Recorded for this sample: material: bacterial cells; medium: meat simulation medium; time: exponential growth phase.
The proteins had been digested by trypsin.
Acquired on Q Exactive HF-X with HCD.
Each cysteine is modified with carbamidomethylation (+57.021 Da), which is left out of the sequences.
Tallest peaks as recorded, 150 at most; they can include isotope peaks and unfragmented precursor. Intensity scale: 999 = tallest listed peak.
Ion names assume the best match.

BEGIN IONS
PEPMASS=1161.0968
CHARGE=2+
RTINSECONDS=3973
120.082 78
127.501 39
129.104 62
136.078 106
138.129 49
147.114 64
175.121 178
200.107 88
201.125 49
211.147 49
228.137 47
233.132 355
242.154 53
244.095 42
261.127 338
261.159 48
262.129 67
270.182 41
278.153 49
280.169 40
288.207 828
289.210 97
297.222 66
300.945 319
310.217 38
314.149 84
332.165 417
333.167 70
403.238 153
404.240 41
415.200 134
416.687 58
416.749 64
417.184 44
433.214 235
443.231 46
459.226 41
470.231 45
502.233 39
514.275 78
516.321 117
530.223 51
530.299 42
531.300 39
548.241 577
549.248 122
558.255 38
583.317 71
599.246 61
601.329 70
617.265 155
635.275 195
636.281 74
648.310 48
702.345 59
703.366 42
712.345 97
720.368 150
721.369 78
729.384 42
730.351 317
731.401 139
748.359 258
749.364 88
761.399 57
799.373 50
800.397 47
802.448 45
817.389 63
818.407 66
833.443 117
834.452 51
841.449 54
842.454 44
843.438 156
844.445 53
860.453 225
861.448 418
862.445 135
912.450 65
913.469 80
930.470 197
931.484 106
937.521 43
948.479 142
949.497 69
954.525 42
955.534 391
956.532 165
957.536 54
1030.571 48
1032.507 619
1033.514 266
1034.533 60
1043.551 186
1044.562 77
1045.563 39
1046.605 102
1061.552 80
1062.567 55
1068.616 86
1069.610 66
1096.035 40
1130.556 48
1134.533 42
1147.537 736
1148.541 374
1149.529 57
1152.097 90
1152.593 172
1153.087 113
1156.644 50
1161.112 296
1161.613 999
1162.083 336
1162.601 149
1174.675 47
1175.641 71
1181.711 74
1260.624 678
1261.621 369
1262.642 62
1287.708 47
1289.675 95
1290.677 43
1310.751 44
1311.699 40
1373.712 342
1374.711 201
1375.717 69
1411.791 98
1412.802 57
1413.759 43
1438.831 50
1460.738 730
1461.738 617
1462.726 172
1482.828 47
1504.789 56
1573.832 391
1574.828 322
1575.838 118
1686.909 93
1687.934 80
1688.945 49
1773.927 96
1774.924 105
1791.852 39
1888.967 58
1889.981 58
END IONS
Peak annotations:
mz,ion
175.12,y1
288.21,y2
403.24,y3
516.32,y4
860.45,y7
1032.51,y9
1147.54,y10
1260.62,y11
1373.71,y12
1460.74,y13
1573.83,y14
1686.91,y15
1773.93,y16
1888.97,y17
261.13,b2
332.17,b3
433.21,b4
548.24,b5
635.28,b6
748.36,b7
861.45,b8
948.48,b9
1061.55,b10
1289.68,b12
415.20,b4-H2O
617.27,b6-H2O
730.35,b7-H2O
843.44,b8-H2O
930.47,b9-H2O
1043.55,b10-H2O
1156.64,b11-H2O
233.13,a2
720.37,a7
1152.10,precursor-H2O^2
1152.59,precursor-NH3^2
201.13,internal SL
242.15,internal QL
136.08,imm(Y)
262.13,b2 isotope
289.21,y2 isotope
333.17,b3 isotope
404.24,y3 isotope
549.25,b5 isotope
636.28,b6 isotope
721.37,a7 isotope
749.36,b7 isotope
844.45,b8-H2O isotope
862.45,b8 isotope
1033.51,y9 isotope
1044.56,b10-H2O isotope
1045.56,b10-H2O 2nd isotope
1148.54,y10 isotope
1153.09,precursor-NH3^2 isotope
1261.62,y11 isotope
1290.68,b12 isotope
1374.71,y12 isotope
1375.72,y12 2nd isotope
1461.74,y13 isotope
1574.83,y14 isotope
1575.84,y14 2nd isotope
1774.92,y16 isotope
1889.98,y17 isotope
Candidate: PYATDSLLSLIDGDESQLDLR (prob. 0.99)
Calculated mass: 2320.1434 Da; Precursor mass error: +15.3 ppm; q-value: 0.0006; Protein match: Aspartokinase (dapG, A0AAW9K5G3); Position in protein: 49-69; Specificity: one end was not made by the enzyme; Order taken from the database: P1-Y2, G13-D14, E15-Q17